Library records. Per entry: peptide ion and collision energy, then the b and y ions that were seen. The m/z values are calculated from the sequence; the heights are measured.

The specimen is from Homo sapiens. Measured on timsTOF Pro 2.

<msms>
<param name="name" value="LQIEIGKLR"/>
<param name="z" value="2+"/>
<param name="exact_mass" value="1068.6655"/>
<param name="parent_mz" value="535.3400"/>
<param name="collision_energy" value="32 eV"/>
<moz>242.1499 288.2030 355.2340 416.2980 473.3195 484.2766 586.4035 715.4461 828.5302 895.5612 956.5887</moz>
<RelativeIntensity>39 11 5 13 31 24 29 66 100 5 5</RelativeIntensity>
<ion>"b2" "y2" "b3" "y3" "y4" "b4" "y5" "y6" "y7" "b8" "y8"</ion>
</msms>

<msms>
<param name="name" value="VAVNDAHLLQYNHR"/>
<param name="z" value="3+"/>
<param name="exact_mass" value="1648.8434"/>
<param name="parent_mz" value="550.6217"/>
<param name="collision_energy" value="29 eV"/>
<moz>295.1457 312.1779 426.2208 472.2591 540.7885 576.3071 589.2841 633.8206 690.8420 717.3427 740.3762 775.8948 830.4268 943.5108 1080.5697 1266.6338</moz>
<RelativeIntensity>30 59 20 9 100 57 27 32 58 21 43 50 49 93 9 10</RelativeIntensity>
<ion>"y4(2+)" "y2" "y3" "y7(2+)" "y8(2+)" "y9(2+)" "y4" "y10(2+)" "y11(2+)" "y5" "y12(2+)" "y13(2+)" "y6" "y7" "y8" "y10"</ion>
</msms>

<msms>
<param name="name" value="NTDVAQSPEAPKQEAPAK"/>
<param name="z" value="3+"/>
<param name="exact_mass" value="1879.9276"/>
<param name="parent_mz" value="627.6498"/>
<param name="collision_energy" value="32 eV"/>
<moz>315.2027 331.1248 386.2398 430.1932 434.7480 470.2665 515.2824 583.3142 626.8303 726.3781 868.4887 939.5258 1165.6212 1252.6532</moz>
<RelativeIntensity>63 78 26 26 86 43 63 51 100 68 28 28 12 31</RelativeIntensity>
<ion>"y3" "b3" "y4" "b4" "y8(2+)" "y9(2+)" "y5" "y11(2+)" "y12(2+)" "y14(2+)" "y8" "y9" "y11" "y12"</ion>
</msms>

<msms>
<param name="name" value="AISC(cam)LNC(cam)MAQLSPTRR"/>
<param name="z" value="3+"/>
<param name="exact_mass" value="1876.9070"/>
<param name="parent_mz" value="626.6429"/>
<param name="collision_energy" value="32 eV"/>
<moz>432.1911 529.3205 530.2900 723.8688 803.8842 847.4002 928.5323</moz>
<RelativeIntensity>47 47 43 100 63 97 17</RelativeIntensity>
<ion>"b4" "y4" "y9(2+)" "y12(2+)" "y13(2+)" "y14(2+)" "y8"</ion>
</msms>

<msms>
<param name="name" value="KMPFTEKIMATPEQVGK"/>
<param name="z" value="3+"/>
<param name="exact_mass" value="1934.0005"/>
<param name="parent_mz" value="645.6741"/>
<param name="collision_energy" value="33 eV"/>
<moz>260.1427 303.2027 329.1819 431.7282 488.2702 504.2639 560.3038 601.3341 605.3116 639.8329 657.3566 665.8554 688.3593 716.3792 734.3542 752.8806 758.4043 829.4414 838.4398 862.4492 866.4440 903.9601 960.4819 1073.5659 1177.6108 1201.6609 1330.7035 1375.7113</moz>
<RelativeIntensity>30 7 37 8 34 22 30 6 15 33 100 29 7 15 6 29 40 37 30 29 19 7 29 14 13 25 13 6</RelativeIntensity>
<ion>"b2" "y3" "y6(2+)" "b7(2+)" "b8(2+)" "b4" "y5" "y11(2+)" "b5" "b11(2+)" "y6" "y12(2+)" "b12(2+)" "y13(2+)" "b6" "b13(2+)" "y7" "y8" "y15(2+)" "b7" "b15(2+)" "y16(2+)" "y9" "y10" "b10" "y11" "y12" "b12"</ion>
</msms>

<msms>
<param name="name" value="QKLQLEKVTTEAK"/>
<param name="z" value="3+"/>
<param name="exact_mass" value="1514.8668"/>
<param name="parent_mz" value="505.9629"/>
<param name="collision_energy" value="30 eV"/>
<moz>218.1499 347.1925 370.2449 388.7292 448.2402 549.2878 573.8219 611.3875 630.3639 648.3563 776.4512 905.4938 1018.5779</moz>
<RelativeIntensity>94 32 35 86 84 72 18 68 26 100 54 38 66</RelativeIntensity>
<ion>"y2" "y3" "b3" "y7(2+)" "y4" "y5" "y10(2+)" "b5" "y11(2+)" "y6" "y7" "y8" "y9"</ion>
</msms>

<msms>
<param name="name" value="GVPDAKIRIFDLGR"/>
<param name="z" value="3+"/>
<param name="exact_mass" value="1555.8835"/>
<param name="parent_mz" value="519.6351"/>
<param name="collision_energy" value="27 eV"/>
<moz>345.2245 438.7561 495.2982 559.3456 594.8642 607.3198 652.3777 700.9041 720.4039</moz>
<RelativeIntensity>41 6 40 27 100 15 60 59 25</RelativeIntensity>
<ion>"y3" "y7(2+)" "y8(2+)" "y9(2+)" "y10(2+)" "y5" "y11(2+)" "y12(2+)" "y6"</ion>
</msms>

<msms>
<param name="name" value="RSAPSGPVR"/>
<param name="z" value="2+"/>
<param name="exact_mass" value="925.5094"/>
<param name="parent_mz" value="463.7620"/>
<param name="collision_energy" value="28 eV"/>
<moz>244.1404 274.1874 315.1775 428.2616 499.2623 515.2936 556.2838 612.3464 653.3365 683.3835 752.4050 770.4155</moz>
<RelativeIntensity>7 6 46 23 41 47 100 34 5 14 21 43</RelativeIntensity>
<ion>"b2" "y2" "b3" "y4" "b5" "y5" "b6" "y6" "b7" "y7" "b8" "y8"</ion>
</msms>

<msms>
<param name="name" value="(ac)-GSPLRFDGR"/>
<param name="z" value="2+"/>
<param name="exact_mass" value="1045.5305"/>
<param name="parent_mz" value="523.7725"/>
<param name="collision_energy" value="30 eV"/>
<moz>232.1404 284.1241 347.1674 397.2082 494.2358 553.3093 700.3777 815.4046 872.4261</moz>
<RelativeIntensity>64 32 70 49 13 44 29 100 39</RelativeIntensity>
<ion>"y2" "b3" "y3" "b4" "y4" "b5" "b6" "b7" "b8"</ion>
</msms>

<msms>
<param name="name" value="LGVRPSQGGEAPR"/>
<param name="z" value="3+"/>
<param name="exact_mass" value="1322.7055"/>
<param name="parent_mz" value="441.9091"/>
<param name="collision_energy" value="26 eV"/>
<moz>272.1717 343.2088 398.2272 426.2823 449.7225 472.2514 527.7731 529.2729 577.3073 586.2944 605.8180 610.3671 714.3529 738.4257 801.3849 898.4377</moz>
<RelativeIntensity>15 24 23 35 25 20 15 24 62 23 100 28 15 14 21 14</RelativeIntensity>
<ion>"y2" "y3" "b8(2+)" "b4" "y9(2+)" "y4" "y10(2+)" "y5" "y11(2+)" "y6" "y12(2+)" "b6" "y7" "b7" "y8" "y9"</ion>
</msms>

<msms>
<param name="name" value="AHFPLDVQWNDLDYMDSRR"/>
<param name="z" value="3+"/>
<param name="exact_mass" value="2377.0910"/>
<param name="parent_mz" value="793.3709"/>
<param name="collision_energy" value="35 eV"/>
<moz>209.1033 356.1717 414.1951 418.2521 528.2505 566.3085 681.3355 735.8251 776.3650 799.8544 827.3829 849.3887 906.9021 908.4625 963.4442 1011.9705 1055.4939 1085.5048 1323.6117</moz>
<RelativeIntensity>9 96 58 65 35 23 9 47 27 21 18 100 40 24 21 87 23 68 29</RelativeIntensity>
<ion>"b2" "b3" "y6(2+)" "y3" "y8(2+)" "b5" "b6" "y11(2+)" "b13(2+)" "y12(2+)" "y6" "y13(2+)" "y14(2+)" "b8" "y15(2+)" "y16(2+)" "y8" "y17(2+)" "b11"</ion>
</msms>

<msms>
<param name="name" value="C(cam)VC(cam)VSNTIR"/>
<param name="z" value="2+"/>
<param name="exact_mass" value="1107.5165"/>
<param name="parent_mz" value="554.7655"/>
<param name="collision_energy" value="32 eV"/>
<moz>260.1064 288.2030 389.2507 420.1370 503.2936 519.2054 590.3256 689.3940 849.4247 948.4931</moz>
<RelativeIntensity>73 44 27 48 56 8 81 24 100 7</RelativeIntensity>
<ion>"b2" "y2" "y3" "b3" "y4" "b4" "y5" "y6" "y7" "y8"</ion>
</msms>

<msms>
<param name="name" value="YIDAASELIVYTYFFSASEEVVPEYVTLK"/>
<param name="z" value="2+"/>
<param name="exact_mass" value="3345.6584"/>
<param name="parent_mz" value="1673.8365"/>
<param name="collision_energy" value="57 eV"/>
<moz>361.2445 849.4716 863.4146 948.5400 1075.5670 1176.6511 1238.6304 1305.6936 1392.7257 1697.8633</moz>
<RelativeIntensity>71 89 39 72 100 16 16 20 16 36</RelativeIntensity>
<ion>"y3" "y7" "b8" "y8" "b10" "y10" "b11" "y11" "y12" "y15"</ion>
</msms>